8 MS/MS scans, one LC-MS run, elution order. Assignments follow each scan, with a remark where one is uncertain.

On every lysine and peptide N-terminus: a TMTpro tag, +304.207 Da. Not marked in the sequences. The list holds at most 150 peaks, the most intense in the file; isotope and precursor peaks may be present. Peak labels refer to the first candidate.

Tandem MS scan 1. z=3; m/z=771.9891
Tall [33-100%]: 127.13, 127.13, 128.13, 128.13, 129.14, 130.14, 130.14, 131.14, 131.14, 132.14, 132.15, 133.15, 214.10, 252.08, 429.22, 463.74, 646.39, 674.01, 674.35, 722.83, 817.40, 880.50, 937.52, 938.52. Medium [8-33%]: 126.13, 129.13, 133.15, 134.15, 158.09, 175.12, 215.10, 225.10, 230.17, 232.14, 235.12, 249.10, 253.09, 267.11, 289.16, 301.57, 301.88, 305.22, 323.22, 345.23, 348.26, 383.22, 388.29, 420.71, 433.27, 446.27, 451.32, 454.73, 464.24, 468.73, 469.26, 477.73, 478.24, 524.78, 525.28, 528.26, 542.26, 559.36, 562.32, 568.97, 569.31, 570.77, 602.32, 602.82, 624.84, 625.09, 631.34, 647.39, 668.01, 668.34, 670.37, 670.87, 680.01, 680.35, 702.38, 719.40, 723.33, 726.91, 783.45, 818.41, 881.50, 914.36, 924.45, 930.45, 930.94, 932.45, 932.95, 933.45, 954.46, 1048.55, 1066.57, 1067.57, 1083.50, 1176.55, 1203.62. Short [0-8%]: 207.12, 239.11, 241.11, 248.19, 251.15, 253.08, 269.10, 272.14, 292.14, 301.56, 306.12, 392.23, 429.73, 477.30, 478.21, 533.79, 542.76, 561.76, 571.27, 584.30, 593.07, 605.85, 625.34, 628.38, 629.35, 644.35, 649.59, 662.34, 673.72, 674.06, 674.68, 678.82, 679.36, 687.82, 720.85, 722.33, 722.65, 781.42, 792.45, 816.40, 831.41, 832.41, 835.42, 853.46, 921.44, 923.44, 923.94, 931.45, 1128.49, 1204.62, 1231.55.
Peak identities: none
Top candidate: not identified

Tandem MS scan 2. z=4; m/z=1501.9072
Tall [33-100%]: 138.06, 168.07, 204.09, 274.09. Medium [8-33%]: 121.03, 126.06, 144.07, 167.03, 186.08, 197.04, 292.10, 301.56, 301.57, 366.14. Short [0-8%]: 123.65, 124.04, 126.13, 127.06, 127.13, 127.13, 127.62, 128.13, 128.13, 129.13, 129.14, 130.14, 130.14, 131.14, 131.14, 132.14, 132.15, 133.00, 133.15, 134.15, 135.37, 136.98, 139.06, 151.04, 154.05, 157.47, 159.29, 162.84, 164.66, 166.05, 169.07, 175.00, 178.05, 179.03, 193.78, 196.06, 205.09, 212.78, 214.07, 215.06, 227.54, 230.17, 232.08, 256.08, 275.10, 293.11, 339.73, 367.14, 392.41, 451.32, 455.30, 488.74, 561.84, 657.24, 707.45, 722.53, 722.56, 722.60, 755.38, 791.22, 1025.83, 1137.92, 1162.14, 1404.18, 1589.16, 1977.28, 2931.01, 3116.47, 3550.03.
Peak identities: none
Top candidate: none found

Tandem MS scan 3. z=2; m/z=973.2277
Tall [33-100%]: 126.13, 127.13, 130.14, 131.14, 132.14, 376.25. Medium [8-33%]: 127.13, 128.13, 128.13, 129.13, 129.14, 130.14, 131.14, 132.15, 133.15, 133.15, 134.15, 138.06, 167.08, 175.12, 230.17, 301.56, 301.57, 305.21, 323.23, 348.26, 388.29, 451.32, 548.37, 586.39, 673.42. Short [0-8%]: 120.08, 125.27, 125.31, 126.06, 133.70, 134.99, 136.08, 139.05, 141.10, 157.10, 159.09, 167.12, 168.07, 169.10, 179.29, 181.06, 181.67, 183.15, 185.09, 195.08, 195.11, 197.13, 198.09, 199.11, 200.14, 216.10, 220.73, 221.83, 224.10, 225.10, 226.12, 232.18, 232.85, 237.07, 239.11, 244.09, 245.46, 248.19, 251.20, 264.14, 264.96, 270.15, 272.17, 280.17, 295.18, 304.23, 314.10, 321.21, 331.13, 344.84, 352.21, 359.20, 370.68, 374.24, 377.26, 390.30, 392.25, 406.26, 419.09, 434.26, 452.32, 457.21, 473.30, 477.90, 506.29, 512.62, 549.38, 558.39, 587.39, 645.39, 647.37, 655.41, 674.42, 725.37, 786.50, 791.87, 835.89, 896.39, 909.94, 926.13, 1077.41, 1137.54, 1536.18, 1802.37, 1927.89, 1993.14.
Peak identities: none
Top candidate: no confident match

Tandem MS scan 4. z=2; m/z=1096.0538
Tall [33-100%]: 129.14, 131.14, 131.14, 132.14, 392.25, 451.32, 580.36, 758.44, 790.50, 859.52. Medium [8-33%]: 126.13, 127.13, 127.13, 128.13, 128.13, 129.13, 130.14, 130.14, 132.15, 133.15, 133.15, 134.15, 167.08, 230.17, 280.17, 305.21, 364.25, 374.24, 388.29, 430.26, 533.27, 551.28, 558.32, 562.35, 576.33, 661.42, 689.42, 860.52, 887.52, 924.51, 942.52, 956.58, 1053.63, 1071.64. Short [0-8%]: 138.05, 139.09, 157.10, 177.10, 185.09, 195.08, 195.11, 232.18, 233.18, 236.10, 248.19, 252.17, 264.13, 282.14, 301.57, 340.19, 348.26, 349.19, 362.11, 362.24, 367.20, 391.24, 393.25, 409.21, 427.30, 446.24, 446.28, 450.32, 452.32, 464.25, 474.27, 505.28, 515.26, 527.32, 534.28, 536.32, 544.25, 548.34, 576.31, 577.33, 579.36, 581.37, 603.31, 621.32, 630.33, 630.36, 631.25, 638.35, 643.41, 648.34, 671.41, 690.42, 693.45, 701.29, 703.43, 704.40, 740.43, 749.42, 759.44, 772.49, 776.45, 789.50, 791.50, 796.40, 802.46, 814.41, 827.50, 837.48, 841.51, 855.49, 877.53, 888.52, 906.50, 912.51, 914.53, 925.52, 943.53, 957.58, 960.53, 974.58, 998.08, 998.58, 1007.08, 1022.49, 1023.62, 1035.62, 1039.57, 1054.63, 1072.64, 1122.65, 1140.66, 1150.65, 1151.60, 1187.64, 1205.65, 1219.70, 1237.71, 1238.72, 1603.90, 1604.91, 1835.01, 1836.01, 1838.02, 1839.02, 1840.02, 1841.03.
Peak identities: y1+ +K at 451.32, y2+ +E at 580.36, y3+ +I at 693.45, y4+ +P at 790.50, y7+ +PPS[+79.9663] at 1151.60, y7++ at 576.31, b1+ +S at 392.25, b3+ +PS at 576.33, b4+ +L at 689.42, y2-H2O+ at 562.35, y4-H2O+ at 772.49, y5-H3PO4+ at 859.52, y6-H3PO4+ at 956.58, y7-H3PO4+ at 1053.63, y7-H3PO4++ at 527.32, y8-H3PO4+ at 1140.66, y9-H3PO4+ at 1237.71, b3-H2O+ at 558.32, b4-H2O+ at 671.41, b5-H3PO4+ at 758.44, b6-H3PO4+ at 855.49, b7-H3PO4+ at 942.52, b7-H2O+ at 1022.49, b8-H3PO4+ at 1039.57, a1+ at 364.25, a3+ at 548.34, a4+ at 661.42, int PS-CO at 157.10, int PS-H2O at 167.08, int PS at 185.09, int PP at 195.11, int PSP-H2O at 264.13, int PSP at 282.14, int PIE at 340.19, int PPS[+79.9663] at 362.11, int PPS[+79.9663]PIE at 701.29, intact tag at 305.21, reporter ion at 126.13, reporter ion at 127.13, reporter ion at 127.13, reporter ion at 128.13, reporter ion at 128.13, reporter ion at 129.13, reporter ion at 129.14, reporter ion at 130.14, reporter ion at 130.14, reporter ion at 131.14, reporter ion at 131.14, reporter ion at 132.14, reporter ion at 132.15, reporter ion at 133.15, reporter ion at 133.15, reporter ion at 134.15, b1+ isotope at 393.25, y1+ isotope at 452.32, b3+ isotope at 577.33, y2+ isotope at 581.37, b4+ isotope at 690.42, b5-H3PO4+ isotope at 759.44, y4+ isotope at 791.50, y5-H3PO4+ isotope at 860.52, b7-H3PO4+ isotope at 943.53, y6-H3PO4+ isotope at 957.58, y7-H3PO4+ isotope at 1054.63, y9-H3PO4+ isotope at 1238.72
Top candidate: SPSLS[+79.9663]PSPPS[+79.9663]PIEK (very strong, 98%)
Share of listed intensity explained: 75%

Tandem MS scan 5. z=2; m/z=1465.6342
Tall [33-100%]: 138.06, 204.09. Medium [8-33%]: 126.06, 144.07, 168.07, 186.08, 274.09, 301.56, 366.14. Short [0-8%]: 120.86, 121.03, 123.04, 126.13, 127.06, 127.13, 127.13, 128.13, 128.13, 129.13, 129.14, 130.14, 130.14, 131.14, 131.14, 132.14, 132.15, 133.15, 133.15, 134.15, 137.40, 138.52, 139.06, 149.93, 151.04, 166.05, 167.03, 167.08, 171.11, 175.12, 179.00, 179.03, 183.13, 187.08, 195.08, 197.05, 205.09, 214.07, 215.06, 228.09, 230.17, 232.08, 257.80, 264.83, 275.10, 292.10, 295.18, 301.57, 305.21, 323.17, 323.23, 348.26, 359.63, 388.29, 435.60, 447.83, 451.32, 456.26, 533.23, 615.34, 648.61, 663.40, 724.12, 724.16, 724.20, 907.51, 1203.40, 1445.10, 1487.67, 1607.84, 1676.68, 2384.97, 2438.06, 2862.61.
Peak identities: none
Top candidate: unknown

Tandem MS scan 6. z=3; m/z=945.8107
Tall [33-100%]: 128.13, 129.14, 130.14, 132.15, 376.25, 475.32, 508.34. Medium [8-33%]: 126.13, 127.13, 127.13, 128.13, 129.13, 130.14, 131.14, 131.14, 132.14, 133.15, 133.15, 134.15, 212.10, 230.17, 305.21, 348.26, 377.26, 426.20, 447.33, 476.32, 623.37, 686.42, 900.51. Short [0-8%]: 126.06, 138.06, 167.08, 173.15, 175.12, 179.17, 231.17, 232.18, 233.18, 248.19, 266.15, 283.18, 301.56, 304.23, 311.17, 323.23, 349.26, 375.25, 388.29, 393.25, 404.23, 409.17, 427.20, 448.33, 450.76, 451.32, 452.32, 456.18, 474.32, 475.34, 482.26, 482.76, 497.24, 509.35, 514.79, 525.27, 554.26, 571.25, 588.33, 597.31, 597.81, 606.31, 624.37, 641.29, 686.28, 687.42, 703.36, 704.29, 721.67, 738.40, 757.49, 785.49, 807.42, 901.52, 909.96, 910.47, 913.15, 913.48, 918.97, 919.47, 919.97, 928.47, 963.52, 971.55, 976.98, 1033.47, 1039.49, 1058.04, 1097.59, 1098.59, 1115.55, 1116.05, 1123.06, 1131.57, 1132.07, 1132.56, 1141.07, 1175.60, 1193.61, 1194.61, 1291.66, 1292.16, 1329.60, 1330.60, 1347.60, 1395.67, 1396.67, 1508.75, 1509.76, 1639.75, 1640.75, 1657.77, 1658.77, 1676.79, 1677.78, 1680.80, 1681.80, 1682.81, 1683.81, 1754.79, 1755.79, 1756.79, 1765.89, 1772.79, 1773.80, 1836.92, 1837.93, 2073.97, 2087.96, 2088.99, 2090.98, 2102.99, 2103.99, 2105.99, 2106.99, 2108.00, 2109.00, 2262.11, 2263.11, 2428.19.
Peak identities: none
Top candidate: unknown

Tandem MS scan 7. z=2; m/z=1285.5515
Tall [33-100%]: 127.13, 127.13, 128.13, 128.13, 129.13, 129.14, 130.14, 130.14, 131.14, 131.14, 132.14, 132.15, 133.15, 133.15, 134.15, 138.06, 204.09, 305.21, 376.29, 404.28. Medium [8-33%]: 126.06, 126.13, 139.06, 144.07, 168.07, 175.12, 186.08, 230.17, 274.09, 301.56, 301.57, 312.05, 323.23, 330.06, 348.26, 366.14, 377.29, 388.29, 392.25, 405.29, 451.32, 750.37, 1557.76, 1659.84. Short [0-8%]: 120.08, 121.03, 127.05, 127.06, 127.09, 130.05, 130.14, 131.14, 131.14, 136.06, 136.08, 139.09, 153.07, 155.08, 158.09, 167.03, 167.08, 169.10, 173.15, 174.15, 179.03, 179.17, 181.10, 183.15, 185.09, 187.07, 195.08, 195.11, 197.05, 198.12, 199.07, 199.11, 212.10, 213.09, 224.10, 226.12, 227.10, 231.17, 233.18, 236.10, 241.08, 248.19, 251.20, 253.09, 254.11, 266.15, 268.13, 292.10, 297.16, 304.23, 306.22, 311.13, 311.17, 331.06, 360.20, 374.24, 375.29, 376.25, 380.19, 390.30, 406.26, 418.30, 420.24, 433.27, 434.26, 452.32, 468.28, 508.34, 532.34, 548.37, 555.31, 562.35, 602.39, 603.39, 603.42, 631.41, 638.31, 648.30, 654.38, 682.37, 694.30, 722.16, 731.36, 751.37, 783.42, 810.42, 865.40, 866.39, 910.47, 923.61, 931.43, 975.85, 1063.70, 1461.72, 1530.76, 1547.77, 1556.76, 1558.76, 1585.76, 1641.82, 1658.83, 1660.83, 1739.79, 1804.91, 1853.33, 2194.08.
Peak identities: none
Top candidate: unassigned

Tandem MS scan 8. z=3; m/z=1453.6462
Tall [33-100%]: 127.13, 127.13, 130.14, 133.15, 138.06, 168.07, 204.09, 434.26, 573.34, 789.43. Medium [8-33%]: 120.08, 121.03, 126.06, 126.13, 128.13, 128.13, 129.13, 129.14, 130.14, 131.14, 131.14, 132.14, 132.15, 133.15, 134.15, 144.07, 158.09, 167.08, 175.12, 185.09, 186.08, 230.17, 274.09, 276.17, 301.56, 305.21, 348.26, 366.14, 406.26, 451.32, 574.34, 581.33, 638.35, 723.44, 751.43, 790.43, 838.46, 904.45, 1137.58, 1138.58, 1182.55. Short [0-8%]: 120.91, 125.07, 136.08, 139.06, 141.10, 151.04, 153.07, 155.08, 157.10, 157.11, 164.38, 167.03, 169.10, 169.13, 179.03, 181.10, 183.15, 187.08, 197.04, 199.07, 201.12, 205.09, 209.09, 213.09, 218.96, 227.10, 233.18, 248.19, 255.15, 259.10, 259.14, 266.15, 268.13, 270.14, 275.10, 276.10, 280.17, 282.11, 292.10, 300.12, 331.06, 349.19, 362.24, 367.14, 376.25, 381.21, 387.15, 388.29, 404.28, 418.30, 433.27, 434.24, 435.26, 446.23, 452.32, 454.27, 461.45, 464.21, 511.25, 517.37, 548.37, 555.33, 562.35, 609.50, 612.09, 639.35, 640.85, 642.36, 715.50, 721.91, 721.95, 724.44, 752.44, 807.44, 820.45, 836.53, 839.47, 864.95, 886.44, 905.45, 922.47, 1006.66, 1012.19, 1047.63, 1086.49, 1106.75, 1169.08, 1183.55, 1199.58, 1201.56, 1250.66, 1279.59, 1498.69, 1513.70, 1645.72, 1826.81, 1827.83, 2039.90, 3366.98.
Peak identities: none
Top candidate: unidentified

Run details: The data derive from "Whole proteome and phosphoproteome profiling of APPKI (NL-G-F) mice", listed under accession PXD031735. Species sampled: Mus musculus. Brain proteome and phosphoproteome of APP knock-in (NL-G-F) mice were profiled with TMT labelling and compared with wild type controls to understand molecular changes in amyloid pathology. Brains lysed, digested, labeled with 16 TMT tags and pooled; basic pH RP fractionation, 95% phosphopeptide enrichment and 5% whole proteome; nano-LC 2.5 h (proteome) or 4 h (phospho) gradient on Q Exactive HF. The sample: material: brain. The enzyme used for digestion was trypsin. The instrument in this experiment was Q Exactive HF; ions were fragmented by HCD.